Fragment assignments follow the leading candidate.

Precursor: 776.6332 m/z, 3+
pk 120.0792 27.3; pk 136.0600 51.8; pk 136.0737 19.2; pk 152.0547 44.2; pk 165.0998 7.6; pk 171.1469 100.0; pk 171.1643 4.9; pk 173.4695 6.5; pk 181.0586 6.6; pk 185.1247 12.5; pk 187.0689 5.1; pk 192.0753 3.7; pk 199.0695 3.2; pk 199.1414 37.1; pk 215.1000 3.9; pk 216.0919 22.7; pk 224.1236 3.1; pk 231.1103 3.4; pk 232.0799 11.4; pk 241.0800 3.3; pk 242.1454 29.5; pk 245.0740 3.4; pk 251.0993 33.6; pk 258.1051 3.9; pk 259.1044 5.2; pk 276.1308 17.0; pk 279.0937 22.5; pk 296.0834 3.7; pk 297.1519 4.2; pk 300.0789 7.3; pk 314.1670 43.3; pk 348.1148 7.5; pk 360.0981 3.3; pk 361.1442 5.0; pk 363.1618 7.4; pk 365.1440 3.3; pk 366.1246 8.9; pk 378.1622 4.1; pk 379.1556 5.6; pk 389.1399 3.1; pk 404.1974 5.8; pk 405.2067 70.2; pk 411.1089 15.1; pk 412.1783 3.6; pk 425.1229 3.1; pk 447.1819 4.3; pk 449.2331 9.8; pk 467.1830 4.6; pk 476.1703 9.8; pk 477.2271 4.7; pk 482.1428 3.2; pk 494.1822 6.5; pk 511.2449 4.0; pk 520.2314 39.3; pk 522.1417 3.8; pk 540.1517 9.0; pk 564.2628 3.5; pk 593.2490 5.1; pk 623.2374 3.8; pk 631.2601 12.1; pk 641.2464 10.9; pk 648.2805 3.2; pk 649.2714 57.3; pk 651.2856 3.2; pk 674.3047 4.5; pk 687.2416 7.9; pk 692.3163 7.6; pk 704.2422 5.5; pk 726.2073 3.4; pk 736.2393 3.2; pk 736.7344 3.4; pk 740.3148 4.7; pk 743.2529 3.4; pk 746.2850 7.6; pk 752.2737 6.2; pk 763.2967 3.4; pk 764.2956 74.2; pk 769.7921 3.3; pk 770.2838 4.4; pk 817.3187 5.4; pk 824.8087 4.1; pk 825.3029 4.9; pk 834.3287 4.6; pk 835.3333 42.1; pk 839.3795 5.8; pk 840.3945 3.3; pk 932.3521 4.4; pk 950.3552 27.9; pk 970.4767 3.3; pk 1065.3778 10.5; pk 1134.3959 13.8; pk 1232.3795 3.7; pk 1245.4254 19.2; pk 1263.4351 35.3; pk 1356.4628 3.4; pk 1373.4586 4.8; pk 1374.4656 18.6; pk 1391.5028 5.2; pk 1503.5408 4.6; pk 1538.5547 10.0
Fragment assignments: 171.1469 a2; 764.2956 y6; 405.2067 y3; 649.2714 y5; 314.1670 b3; 835.3333 y7; 520.2314 y4; 199.1414 b2; 1263.4351 y11-H3PO4; 251.0993 internal YS; 242.1454 y2; 950.3552 y8; 120.0792 Imm-F; 216.0919 internal SQ; 279.0937 internal DY; 136.0737 Imm-Y; 276.1308 internal QF; 1134.3959 y10-H3PO4; 185.1247 y1; 631.2601 y5-H2O; 1065.3778 y9; 1538.5547 y13-H3PO4; 449.2331 a4; 366.1246 internal DYS; 746.2850 y6-H2O; 692.3163 b6; 348.1148 internal DYS-H2O; 363.1618 internal SQF; 494.1822 internal DYSQ; 839.3795 b7; 379.1556 internal YSQ; 817.3187 y7-H2O; 1391.5028 y12-H3PO4; 187.0689 internal DA; 361.1442 internal YSQ-H2O; 477.2271 b4; 674.3047 b6-H2O; 932.3521 y8-H2O; 770.2838 y13-H3PO4++ iso1; 378.1622 internal VDY; 258.1051 internal QE; 215.1000 internal VD; 1232.3795 y10; 564.2628 b5; 736.7344 y12-NH3++; 245.0740 internal DE; 769.7921 y13-H3PO4++; 840.3945 b7 iso1; 360.0981 internal DED; 736.2393 y12-H2O++
Rank 1: VVDYSQFQES(ph)DDADEDYGR(+10)
Probability correct: 0.99
Alternative assignments: -
Modified residues: phosphorylation on S10 and a heavy SILAC label on R19; Elemental formula: C88[13C]6H133N20[15N]4O43P; Theoretical neutral mass: 2326.8779 Da; Precursor mass error: -0.0 ppm; Explained intensity: 71%; From protein: Nuclear ubiquitous casein and cyclin-dependent kinase substrate 1 (NUCKS1, Q9H1E3); Species: Homo sapiens; Observed mass: 2326.878 Da

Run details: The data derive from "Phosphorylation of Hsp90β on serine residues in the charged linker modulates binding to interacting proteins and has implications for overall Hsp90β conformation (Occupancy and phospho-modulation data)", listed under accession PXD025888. Sample origin: Homo sapiens. The instrument was Orbitrap Fusion.